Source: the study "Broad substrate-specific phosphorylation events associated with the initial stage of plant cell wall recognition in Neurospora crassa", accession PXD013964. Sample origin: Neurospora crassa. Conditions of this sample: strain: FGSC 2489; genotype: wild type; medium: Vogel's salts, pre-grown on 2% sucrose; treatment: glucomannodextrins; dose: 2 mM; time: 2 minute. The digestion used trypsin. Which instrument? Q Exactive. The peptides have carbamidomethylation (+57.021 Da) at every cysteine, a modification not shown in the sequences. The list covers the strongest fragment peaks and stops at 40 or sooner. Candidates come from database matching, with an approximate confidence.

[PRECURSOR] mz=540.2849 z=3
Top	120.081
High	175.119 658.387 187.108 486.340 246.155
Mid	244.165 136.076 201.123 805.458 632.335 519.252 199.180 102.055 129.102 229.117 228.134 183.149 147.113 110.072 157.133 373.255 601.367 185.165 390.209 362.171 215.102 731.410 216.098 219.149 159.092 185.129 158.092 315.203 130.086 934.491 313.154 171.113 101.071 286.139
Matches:
1. QSTPISAEFGDLVVR, almost certain
Modifications: none; Chemical formula: C71H115N19O24; Theoretical neutral mass: 1617.8362 Da; Error: -2.1 ppm; Bond coverage: 8 of 14; Neutral mass: 1617.833 Da; Stretches of unproven order: Q1-S2, T3-A7
Fragment ions: a1+ 101.071, Imm-E 102.055, Imm-F 120.081, y1-NH3+ 158.092, y1+ 175.119, int(IS) 201.123, b2+ 216.098, int(DL) 229.117, int(STP) 286.139, y3+ 373.255, y4+ 486.340, y5+ 601.367, y6+ 658.387, y7+ 805.458, y8+ 934.491